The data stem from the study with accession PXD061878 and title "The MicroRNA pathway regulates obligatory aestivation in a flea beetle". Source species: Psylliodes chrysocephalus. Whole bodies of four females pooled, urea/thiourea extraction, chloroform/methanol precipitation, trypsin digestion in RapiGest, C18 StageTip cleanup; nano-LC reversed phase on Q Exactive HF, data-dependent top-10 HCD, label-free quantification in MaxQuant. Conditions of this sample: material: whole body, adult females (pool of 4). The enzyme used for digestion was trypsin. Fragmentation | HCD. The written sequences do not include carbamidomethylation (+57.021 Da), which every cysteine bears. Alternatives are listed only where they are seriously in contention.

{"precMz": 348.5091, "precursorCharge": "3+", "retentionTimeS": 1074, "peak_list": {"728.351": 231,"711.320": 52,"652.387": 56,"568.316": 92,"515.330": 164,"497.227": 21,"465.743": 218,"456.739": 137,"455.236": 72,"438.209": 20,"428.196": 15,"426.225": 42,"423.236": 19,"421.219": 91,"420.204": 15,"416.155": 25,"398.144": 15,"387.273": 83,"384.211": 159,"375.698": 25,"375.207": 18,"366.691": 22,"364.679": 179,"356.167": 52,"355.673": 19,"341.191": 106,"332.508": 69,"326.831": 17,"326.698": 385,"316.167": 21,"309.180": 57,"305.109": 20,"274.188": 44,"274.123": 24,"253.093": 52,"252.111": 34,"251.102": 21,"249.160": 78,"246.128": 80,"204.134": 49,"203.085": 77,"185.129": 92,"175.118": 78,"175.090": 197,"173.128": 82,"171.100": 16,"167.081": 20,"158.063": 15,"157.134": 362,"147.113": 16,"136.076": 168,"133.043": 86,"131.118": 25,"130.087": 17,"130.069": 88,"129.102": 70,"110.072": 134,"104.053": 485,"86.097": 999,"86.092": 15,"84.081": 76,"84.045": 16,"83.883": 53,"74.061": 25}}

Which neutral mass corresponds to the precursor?
Neutral mass: 1042.505 Da; formula: (m/z − 1.00728) × 3.

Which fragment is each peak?
147.113 y1; 74.061 y1²⁺; 204.134 y2; 341.191 y3; 171.100 y3²⁺; 455.236 y4; 568.316 y5; 728.351 y6; 364.679 y6²⁺; 421.219 y7²⁺; 456.739 y8²⁺; 203.085 b2; 316.167 b3; 129.102 y1-H2O; 130.087 y1-NH3; 438.209 y4-NH3; 711.320 y6-NH3; 356.167 y6-NH3²⁺; 175.090 a2; 157.134 int. AI-CO; 185.129 int. AI; 246.128 int. IC-CO; 274.123 int. IC; 84.081 immonium K-NH3; 86.097 immonium L/I; 104.053 immonium M; 110.072 immonium H; 133.043 immonium C(cam)

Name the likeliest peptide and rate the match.
MAICINHGK
Conf.: confident, 99%

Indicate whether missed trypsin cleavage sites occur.
It has none.

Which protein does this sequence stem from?
Uncharacterized protein (PSYICH_LOCUS1980, A0A9P0G516), residues 62 to 70.

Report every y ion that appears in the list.
y1, y2, y3, y4, y5, y6, y7 and y8.